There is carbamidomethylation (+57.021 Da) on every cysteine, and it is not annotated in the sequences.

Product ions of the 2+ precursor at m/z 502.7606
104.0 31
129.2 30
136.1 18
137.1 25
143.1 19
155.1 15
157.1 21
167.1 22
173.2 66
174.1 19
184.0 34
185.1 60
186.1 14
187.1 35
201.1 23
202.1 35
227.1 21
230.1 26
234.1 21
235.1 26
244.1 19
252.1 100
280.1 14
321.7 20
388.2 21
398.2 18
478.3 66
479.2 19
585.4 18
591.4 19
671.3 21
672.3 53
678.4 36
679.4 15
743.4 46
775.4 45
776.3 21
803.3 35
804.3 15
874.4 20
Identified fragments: 155.1 (y1+ +K[Label:13C(6)15N(2)]), 252.1 (y2+ +P), 478.3 (y4+ +PE), 591.4 (y5+ +L), 678.4 (y6+ +S), 775.4 (y7+ +P), 388.2 (y7++), 230.1 (b2+ +ND), 137.1 (y1-H2O+), 234.1 (y2-H2O+), 235.1 (y2-NH3+), 202.1 (a2+), 479.2 (y4+ M+1), 679.4 (y6+ M+1), 776.3 (y7+ M+1)
Rank 1: NDPSLPEPK[Label:13C(6)15N(2)] (confidence 99%)
Mods: a heavy SILAC label on K9 | Chemical formula: C37[13C]6H69N9[15N]2O16 | Calculated monoisotopic mass: 1003.5066 Da | Precursor mass error: +0.1 ppm | Bonds covered: 6 of 8 | Source protein: Asparagine--tRNA ligase, cytoplasmic (NARS1, O43776) | Location: 105-113 | Order not shown by the fragments: N1-D2, P6-E7

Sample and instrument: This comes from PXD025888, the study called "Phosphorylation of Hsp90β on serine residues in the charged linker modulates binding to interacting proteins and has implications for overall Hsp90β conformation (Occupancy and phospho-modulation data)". The analysed material came from Homo sapiens. Which instrument? Orbitrap Fusion. Fragment masses are of low resolution, good to about 0.5 m/z.